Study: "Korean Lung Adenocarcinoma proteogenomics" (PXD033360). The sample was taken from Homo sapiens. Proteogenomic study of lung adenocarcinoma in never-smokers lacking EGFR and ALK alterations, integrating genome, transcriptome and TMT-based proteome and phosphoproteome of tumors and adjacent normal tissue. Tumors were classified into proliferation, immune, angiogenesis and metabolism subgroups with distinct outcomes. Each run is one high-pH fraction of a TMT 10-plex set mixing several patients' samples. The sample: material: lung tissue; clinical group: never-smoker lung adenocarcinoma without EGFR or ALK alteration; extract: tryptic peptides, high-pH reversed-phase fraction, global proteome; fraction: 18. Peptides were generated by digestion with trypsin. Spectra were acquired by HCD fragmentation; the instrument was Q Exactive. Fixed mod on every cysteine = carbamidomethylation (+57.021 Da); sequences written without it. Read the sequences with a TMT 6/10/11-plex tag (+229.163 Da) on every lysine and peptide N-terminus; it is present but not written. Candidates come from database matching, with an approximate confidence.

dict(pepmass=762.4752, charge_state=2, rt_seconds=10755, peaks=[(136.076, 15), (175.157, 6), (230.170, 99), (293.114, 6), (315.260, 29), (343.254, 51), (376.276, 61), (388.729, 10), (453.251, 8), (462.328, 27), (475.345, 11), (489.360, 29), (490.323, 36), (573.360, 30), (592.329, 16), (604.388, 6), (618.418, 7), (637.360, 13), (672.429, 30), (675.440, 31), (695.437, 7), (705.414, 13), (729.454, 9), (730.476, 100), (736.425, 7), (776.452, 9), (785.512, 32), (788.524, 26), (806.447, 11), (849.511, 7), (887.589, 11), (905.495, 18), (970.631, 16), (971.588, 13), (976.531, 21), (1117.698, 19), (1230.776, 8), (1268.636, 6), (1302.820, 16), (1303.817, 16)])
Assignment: LFM[+15.9949]VLWLK
Probability: 0.99
Alternatives: none
Modified residues: oxidation on M3; Elemental formula: C70[13C]8H124N12[15N]2O14S; Share of listed intensity explained: 75%; Cleavages seen: 7 of 7; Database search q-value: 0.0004; Source protein: Chloride intracellular channel protein 1 (CLIC1, O00299); Residues: 30-37; Species: Homo sapiens; Observed mass: 1522.936 Da; Residues the ladder does not order: none
Labelled peaks: y1 = 376.276, y2 = 489.360, y3 = 675.440, y4 = 788.524, y5 = 887.589, b1 = 343.254, b2 = 490.323, b3 = 637.360, b4 = 736.425, b5 = 849.511, y6-CH4SO = 970.631, y7-CH4SO = 1117.698, b3-CH4SO = 573.360, b4-CH4SO = 672.429, b5-CH4SO = 785.512, b6-CH4SO = 971.588, a1 = 315.260, a2 = 462.328, precursor-CH4SO(2+) = 730.476, whole tag = 230.170
Likely also present: FSQLAEAYEVLSDEVK (3+), giving y2 = 475.345, b3 = 592.329, y3 = 604.388, b4 = 705.414, b5 = 776.452, y5 = 806.447, b6 = 905.495, b7 = 976.531, b9 = 1268.636